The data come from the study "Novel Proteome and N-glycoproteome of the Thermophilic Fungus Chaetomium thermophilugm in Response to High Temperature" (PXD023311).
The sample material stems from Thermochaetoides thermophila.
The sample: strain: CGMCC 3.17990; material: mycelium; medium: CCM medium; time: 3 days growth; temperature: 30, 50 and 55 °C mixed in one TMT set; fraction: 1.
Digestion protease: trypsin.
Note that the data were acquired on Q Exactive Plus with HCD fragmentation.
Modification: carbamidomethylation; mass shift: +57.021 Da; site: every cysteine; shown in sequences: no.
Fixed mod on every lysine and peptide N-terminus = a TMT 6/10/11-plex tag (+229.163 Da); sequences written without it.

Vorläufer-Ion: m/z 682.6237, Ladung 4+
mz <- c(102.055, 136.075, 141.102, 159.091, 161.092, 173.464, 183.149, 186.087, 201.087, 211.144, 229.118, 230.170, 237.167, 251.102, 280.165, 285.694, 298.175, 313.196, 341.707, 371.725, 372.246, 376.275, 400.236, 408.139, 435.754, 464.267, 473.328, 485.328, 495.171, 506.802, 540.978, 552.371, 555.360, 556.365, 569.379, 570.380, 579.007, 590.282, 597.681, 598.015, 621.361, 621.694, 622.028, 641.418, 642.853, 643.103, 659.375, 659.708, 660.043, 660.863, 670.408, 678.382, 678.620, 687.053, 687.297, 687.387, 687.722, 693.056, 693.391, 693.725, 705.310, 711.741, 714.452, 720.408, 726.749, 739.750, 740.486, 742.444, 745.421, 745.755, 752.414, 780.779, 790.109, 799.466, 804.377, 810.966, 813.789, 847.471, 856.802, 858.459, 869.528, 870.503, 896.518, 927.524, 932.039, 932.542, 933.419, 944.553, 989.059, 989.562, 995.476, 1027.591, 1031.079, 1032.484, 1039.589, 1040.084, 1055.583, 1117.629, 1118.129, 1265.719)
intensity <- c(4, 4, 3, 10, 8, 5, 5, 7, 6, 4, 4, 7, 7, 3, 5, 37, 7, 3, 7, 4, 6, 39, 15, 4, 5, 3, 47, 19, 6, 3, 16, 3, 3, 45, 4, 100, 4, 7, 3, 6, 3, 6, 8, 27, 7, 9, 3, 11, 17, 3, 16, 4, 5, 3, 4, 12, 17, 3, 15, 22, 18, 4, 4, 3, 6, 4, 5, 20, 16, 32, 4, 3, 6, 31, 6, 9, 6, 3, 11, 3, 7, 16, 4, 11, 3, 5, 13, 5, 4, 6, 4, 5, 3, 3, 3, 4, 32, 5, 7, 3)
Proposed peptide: AAIAWGAGQPLSYEDVEVAPPK 0.99
Mods: only the fixed ones
Elemental formula: C120[13C]8H197N27[15N]2O36
Monoisotopic mass: 2726.4685 Da
Cleavages seen: 15 of 21
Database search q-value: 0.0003
Taxon: Chaetomium thermophilum
Neutral mass: 2726.466 Da
Order taken from the database: A1-A2, P10-L11, S12-V16
Peak labels: 102.06 = imm. E, 136.08 = imm. Y, 159.09 = imm. W, 183.15 = int PL-CO, 186.09 = int GQ, 211.14 = int PL, 229.12 = int VE, 230.17 = cleaved tag, 237.17 = y2++, 251.10 = int SY, 280.17 = int PLS-H2O, 285.69 = y3++, 298.18 = int PLS, 372.25 = b2+, 376.28 = y1+, 408.14 = int YED, 473.33 = y2+, 485.33 = b3+, 495.17 = int SYED, 552.37 = y3-H2O+, 556.37 = b4+, 570.38 = y3+, 590.28 = int PLSYE, 641.42 = y4+, 705.31 = int PLSYED, 714.45 = a5+, 740.49 = y5+, 742.44 = b5+, 799.47 = b6+, 869.53 = y6+, 870.50 = b7+, 927.52 = b8+, 1027.59 = a9+, 1055.58 = b9+, 1265.72 = b11+